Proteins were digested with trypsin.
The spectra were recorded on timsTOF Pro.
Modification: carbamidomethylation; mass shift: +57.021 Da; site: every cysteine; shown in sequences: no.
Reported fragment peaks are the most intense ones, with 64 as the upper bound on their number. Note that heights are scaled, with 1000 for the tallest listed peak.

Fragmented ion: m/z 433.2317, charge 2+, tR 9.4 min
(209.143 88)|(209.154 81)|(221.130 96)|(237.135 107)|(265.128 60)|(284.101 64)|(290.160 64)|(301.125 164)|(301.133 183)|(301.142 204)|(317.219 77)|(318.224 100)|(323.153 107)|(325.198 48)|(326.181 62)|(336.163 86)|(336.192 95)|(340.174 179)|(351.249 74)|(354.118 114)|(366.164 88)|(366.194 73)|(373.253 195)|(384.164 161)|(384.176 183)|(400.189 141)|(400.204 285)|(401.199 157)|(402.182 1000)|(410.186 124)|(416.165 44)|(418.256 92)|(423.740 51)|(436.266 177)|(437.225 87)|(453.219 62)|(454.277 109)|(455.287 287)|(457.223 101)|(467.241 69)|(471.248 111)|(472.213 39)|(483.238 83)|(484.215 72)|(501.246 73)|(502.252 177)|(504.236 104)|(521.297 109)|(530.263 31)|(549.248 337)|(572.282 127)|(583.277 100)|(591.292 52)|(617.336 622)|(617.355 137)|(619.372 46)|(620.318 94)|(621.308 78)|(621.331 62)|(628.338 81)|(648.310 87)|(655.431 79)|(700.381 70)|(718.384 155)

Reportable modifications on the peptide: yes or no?
No modification to report.

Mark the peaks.
317.22  y3 +VAK
454.28  y4 +H
617.34  y5 +Y
718.38  y6 +T
549.25  b4
648.31  b5 +V
436.27  y4-H2O
700.38  y6-H2O
221.13  a2
620.32  a5

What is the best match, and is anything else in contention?
FTYHVAK - 0.98

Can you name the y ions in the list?
y3, y4, y5 and y6.

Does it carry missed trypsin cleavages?
No site was missed.

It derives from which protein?
Protein AMBP (A0A8K9XLL8, Oncorhynchus mykiss), residues 106 to 112 (shared; other genes: 6).